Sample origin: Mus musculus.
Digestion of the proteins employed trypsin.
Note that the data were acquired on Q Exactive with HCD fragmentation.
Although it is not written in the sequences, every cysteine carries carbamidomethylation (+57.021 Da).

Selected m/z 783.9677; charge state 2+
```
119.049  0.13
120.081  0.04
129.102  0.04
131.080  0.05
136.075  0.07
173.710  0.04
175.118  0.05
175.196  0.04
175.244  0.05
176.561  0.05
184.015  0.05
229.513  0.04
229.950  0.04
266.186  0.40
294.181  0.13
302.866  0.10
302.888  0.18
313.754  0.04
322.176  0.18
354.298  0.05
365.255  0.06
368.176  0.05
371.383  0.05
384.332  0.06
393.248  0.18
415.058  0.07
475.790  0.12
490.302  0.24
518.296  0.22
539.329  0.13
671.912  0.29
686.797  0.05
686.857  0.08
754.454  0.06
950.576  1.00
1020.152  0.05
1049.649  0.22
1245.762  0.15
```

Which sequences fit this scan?
(-17.03)-QLPPVVPVSKPGPLR
Assignment confidence: 99%
Also possible: -

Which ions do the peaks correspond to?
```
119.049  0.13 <n/a>
120.081  0.04 <n/a>
129.102  0.04 <n/a>
131.080  0.05 <n/a>
136.075  0.07 <n/a>
173.710  0.04 <n/a>
175.118  0.05 <y1>
175.196  0.04 <n/a>
175.244  0.05 <n/a>
176.561  0.05 <n/a>
184.015  0.05 <n/a>
229.513  0.04 <n/a>
229.950  0.04 <n/a>
266.186  0.40 <n/a>
294.181  0.13 <a3>
302.866  0.10 <n/a>
302.888  0.18 <n/a>
313.754  0.04 <n/a>
322.176  0.18 <b3>
354.298  0.05 <n/a>
365.255  0.06 <n/a>
368.176  0.05 <n/a>
371.383  0.05 <n/a>
384.332  0.06 <n/a>
393.248  0.18 <int. PPVV>
415.058  0.07 <n/a>
475.790  0.12 <y9++>
490.302  0.24 <a5>
518.296  0.22 <b5>
539.329  0.13 <y5>
671.912  0.29 <y13++>
686.797  0.05 <n/a>
686.857  0.08 <n/a>
754.454  0.06 <y7>
950.576  1.00 <y9>
1020.152  0.05 <n/a>
1049.649  0.22 <y10>
1245.762  0.15 <y12>
```